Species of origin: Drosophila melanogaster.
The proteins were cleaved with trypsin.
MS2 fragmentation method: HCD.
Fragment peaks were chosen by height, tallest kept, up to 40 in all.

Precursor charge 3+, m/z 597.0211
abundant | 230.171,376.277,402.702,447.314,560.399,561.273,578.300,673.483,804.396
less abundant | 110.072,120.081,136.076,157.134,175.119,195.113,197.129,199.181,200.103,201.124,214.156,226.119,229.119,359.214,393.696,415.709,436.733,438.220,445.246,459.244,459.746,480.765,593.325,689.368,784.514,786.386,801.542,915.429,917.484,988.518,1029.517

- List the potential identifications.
  ESDK(tmt)DLAQLIAK(tmt) - near certain

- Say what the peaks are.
  internal AQ (200.103), internal DL-CO (201.124), internal DL (229.119), whole tag (230.171), y1 (376.277), b5-H2O++ (393.696), b5++ (402.702), y2 (447.314), b6++ (459.244), y3 (560.399), y4 (673.483), b4 (689.368), y5-NH3 (784.514), b5-H2O (786.386), y5 (801.542), b5 (804.396), b6 (917.484), b7 (988.518)

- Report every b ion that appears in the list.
  b4, b5, b6 and b7.